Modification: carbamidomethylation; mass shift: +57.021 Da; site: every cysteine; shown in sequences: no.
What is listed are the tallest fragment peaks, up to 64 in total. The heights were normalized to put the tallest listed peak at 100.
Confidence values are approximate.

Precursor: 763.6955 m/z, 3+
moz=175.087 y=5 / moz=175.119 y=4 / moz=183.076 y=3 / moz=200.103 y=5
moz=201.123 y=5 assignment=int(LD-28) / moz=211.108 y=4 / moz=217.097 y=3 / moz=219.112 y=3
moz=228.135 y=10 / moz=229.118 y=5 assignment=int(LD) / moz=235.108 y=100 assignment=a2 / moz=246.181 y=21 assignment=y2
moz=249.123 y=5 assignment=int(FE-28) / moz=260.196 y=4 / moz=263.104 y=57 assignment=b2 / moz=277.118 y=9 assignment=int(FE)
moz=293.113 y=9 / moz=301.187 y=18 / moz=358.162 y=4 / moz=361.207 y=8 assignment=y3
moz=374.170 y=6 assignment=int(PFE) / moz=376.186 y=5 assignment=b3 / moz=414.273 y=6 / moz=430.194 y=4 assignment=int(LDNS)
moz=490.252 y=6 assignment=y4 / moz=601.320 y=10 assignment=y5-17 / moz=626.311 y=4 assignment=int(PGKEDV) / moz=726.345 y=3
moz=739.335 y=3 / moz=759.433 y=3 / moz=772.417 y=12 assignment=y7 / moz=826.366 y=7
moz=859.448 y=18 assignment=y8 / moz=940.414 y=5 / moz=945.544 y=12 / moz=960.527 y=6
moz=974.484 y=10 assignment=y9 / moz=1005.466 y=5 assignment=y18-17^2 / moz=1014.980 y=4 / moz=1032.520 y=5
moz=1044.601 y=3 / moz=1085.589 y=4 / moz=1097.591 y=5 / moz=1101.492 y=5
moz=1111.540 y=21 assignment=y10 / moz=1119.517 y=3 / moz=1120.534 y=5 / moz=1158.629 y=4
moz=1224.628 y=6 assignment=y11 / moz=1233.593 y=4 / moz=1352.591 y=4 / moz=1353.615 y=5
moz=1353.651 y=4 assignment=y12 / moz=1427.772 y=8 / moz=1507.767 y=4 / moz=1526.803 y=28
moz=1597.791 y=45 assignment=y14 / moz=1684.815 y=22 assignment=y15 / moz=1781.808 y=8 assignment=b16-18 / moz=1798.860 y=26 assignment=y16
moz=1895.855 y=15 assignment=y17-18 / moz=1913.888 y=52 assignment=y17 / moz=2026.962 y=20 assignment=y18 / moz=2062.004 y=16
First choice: DFLDNSPFELHDSPGKEDVK, probability 99%
Modified residues: none; Molecular formula: C101H149N25O36; Matched intensity: 69%; Backbone bonds with an ion: 14 of 19; Protein: Mitochondrial acidic protein MAM33 (BJF96_g5772, A0A2J8C1J4); Protein positions: 90-109; Organism: Verticillium dahliae; Residues the ladder does not order: D1-F2, P7-F8, P14-K16, V19-K20

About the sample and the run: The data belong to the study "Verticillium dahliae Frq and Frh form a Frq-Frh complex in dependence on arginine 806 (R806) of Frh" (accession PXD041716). The sample under study is from Verticillium dahliae JR2. The sample: strain: JR2; material: mycelium; medium: simulated xylem medium; time: 2 days; extract: GFP pull-down eluate. Protein cleavage by trypsin. Instrument | Q Exactive HF. The software merged each recognised isotope cluster into one peak at charge 1.